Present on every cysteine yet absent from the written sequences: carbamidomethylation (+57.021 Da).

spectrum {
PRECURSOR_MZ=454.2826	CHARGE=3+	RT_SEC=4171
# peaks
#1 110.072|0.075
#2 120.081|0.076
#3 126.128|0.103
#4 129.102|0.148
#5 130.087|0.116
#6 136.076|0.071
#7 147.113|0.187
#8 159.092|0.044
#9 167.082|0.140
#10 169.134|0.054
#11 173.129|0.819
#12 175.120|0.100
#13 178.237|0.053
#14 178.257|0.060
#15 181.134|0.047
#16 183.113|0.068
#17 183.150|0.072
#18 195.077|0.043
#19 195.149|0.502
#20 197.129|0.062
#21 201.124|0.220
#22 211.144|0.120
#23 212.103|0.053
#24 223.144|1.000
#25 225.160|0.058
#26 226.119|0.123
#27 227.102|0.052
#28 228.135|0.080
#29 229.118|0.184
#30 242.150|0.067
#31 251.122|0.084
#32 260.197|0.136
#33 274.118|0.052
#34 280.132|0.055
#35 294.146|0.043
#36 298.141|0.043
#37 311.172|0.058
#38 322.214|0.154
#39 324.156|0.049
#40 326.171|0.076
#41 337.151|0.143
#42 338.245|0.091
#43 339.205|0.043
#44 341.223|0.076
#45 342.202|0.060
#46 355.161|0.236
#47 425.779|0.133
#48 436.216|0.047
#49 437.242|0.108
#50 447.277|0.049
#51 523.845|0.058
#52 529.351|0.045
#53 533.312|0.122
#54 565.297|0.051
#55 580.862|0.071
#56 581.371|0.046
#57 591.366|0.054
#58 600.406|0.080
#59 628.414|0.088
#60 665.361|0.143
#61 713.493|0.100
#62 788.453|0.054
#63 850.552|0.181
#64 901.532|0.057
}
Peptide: SLNPVHIVQLIK
How sure: very strong
Chemical formula: C63H109N17O16 | Precursor error: +1.6 ppm | Intensity explained: 32% | Bonds covered: 7 of 11 | Residues whose order the peaks leave open: S1-L2, P4-V5, V8-L10
Fragment ions: Imm-H = 110.07 | y1-18 = 129.10 | y1-17 = 130.09 | y1 = 147.11 | a2 = 173.13 | b2-18 = 183.11 | b2 = 201.12 | y2 = 260.20 | b3-17 = 298.14 | int. NPV = 311.17 | y7(2+) = 425.78 | y9(2+) = 523.85 | y10(2+) = 580.86 | y5 = 600.41 | y6 = 713.49 | y7 = 850.55

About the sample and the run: The sample analysed here came from Moorella thermoacetica ATCC 39073. Sample details: strain: ATCC 39073. The protease here was trypsin. Instrument and fragmentation method: Orbitrap Fusion Lumos, HCD.